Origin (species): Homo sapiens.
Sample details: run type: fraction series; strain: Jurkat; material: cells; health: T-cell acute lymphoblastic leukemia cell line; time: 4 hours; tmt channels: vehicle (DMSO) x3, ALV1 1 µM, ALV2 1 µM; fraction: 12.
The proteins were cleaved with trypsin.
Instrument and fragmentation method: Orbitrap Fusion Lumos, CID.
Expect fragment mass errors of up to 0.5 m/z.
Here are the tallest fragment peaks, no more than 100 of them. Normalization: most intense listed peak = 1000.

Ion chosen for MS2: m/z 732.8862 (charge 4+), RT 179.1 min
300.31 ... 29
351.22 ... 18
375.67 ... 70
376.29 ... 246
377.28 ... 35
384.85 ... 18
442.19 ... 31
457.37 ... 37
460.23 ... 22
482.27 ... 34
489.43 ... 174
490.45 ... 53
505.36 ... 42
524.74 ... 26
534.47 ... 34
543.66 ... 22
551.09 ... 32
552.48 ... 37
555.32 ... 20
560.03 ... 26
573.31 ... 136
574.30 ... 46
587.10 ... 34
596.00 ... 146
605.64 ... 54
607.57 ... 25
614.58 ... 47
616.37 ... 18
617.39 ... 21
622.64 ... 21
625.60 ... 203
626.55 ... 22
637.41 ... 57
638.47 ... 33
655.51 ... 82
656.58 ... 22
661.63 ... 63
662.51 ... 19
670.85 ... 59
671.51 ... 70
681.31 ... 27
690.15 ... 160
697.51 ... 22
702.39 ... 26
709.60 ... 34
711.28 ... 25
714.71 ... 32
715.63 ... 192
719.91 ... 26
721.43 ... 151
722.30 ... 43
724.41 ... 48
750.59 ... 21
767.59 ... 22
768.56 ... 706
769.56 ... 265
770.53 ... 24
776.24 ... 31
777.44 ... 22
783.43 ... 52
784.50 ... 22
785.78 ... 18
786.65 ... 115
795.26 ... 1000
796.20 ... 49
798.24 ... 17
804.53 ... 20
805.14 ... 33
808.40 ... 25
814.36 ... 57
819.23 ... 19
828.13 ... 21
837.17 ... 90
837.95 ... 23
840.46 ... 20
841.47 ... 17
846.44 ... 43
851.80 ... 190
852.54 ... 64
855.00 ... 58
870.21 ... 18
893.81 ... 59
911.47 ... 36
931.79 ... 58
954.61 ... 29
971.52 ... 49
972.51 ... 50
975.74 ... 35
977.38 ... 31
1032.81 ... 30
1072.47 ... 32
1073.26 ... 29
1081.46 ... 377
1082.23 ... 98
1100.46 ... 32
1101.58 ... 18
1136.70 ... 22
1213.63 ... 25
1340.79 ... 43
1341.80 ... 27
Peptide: (+229.16)-VGAPTIPDSC(+57.02)LPLGMSQEDNQLK(+229.16) (confident)
Elemental formula: C120[13C]8H212N30[15N]2O41S2
Precursor error: +0.6 ppm
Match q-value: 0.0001
Protein: Polyribonucleotide 5'-hydroxyl-kinase Clp1 (CLP1, Q92989)
Protein positions: 329-351
Species: Homo sapiens
Precursor neutral mass: 2927.516 Da
Order not shown by the fragments: V1-A3, P4-T5, P7-C10, P12-L13, G14-M15, S16-E18, D19-N20
Peak annotations: {"y1 +K(+229.16)": 376.29, "y2 +L": 489.43, "y3 +Q": 617.39, "y5 +DN": 846.44, "y8++ +SQE": 596.00, "y10++ +GM": 690.15, "y12++ +PL": 795.26, "y13++ +L": 851.80, "y17++": 1081.46, "b3 +(+229.16)-VGA": 457.37, "b5 +PT": 655.51, "b6 +I": 768.56, "b11": 1340.79, "y1 isotope": 377.28, "y2 isotope": 490.45, "b5 isotope": 656.58, "b6 isotope": 769.56, "b11 isotope": 1341.80}